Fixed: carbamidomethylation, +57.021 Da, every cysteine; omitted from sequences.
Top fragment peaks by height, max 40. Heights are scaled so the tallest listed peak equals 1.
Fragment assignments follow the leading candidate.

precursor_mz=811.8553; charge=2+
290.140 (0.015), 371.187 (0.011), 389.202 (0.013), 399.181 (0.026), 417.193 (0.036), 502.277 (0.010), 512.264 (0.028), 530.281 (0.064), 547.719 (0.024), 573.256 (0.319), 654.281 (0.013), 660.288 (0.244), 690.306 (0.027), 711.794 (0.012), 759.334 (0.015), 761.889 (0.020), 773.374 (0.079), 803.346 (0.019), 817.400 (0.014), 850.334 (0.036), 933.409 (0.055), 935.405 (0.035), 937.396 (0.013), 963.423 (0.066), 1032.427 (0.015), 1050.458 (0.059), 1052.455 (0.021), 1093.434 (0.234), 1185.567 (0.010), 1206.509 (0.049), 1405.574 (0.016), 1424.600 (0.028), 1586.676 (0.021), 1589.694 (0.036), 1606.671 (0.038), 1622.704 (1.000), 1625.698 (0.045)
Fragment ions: parent at 1622.70, y5 at 573.26, y6 at 660.29, y9 at 1093.43, y7 at 773.37, b8 at 963.42, b5 at 530.28, b9 at 1050.46, y8 at 933.41, y10 at 1206.51, b7 at 850.33, b4 at 417.19, b5-H2O at 512.26, b6 at 690.31, b4-H2O at 399.18, parent-NH3++ at 803.35, y12-NH3 at 1405.57, y2 at 290.14, b9-H2O at 1032.43, a4 at 389.20, y12++ at 711.79
Rank 1: LSSEICCLSPGEDR
Conf.: 0.99
Mods: only the fixed ones; Formula: C64H107N19O26S2; Calculated monoisotopic mass: 1621.7076 Da; Share of listed intensity explained: 87%; Cleavages seen: 8 of 13; Protein match: RNB domain-containing protein (PDIGIT_LOCUS819, A0A9W4U3Q2); Protein positions: 837-850; Order not fixed by the main ion series: L1-S2, S3-E4, P10-E12, D13-R14

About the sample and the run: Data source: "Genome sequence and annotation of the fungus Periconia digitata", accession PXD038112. Sample: Periconia digitata. Mycelium ground in liquid nitrogen, sequential Tris/NaCl/urea/guanidine extraction, reduction, alkylation, trypsin digestion, C18 cleanup; nanoUHPLC timsTOF Pro PASEF DDA, Aurora C18 column, 57 min gradient. Recorded for this sample: strain: Y3 (CNCM I-4278); material: mycelium. Proteolytic enzyme: trypsin. Measurements were performed with timsTOF Pro as the instrument.